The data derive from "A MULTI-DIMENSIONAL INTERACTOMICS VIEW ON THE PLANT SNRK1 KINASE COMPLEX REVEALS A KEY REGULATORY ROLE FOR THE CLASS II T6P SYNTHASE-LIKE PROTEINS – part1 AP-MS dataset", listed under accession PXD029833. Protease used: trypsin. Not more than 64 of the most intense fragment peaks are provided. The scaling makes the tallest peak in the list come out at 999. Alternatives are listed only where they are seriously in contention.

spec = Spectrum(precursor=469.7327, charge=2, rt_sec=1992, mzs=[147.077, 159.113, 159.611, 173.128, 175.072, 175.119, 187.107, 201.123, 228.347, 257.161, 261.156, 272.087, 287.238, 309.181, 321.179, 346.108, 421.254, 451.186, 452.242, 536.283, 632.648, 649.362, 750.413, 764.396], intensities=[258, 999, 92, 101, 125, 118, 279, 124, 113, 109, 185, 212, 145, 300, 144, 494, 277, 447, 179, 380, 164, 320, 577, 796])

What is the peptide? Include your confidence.
SSDLDFVR
Chance of being right: 99%
Other candidates: none found

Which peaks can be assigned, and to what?
y6 = 764.40, y4 = 536.28, y5 = 649.36, y3 = 421.25, a2 = 147.08, b3-H2O = 272.09, b2 = 175.07, y1 = 175.12, y2-NH3 = 257.16

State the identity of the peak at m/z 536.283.
Peak m/z 536.283 -> y4: the last 4 residues (DFVR), charge 1+.

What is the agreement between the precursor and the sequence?
m/z calculated: 469.7325. Resulting error: +0.4 ppm.

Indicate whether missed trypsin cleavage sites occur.
There are none.